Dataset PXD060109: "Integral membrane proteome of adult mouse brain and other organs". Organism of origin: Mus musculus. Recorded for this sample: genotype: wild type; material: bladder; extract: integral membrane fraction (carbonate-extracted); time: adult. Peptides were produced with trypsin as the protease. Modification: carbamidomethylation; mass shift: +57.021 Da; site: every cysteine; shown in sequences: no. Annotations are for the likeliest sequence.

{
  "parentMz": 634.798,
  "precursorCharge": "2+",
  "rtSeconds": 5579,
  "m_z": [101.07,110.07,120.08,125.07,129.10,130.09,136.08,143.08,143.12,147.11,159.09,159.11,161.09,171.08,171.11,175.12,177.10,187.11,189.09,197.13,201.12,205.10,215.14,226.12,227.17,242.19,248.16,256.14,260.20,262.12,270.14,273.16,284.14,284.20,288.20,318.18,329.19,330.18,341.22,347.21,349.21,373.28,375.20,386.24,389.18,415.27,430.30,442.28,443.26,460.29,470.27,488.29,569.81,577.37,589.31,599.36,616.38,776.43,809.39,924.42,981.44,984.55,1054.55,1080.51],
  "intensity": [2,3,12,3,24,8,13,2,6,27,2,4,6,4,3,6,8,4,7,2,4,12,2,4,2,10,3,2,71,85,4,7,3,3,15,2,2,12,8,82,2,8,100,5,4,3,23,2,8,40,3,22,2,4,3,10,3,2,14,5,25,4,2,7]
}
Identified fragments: 175.12 y1 +R | 288.20 y2 +L | 589.31 y4 +WD | 809.39 y6 +GY | 924.42 y7 +D | 981.44 y8 +G | 1080.51 y9 +V | 189.09 b2 +TS | 171.08 b2-H2O | 270.14 b3-H2O | 161.09 a2 | 136.08 imm(Y) | 159.09 imm(W)
Leading candidate: TSVGDGYWDLR
Probability: 0.90
Calculated mass: 1267.5833 Da; Explained intensity: 14%; Backbone bonds with an ion: 7 of 10; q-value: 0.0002; From protein: Diacylglycerol O-acyltransferase 1 (Dgat1, Q9Z2A7); Residues: 66-76; Stretches of unproven order: T1-S2, G6-Y7, W8-D9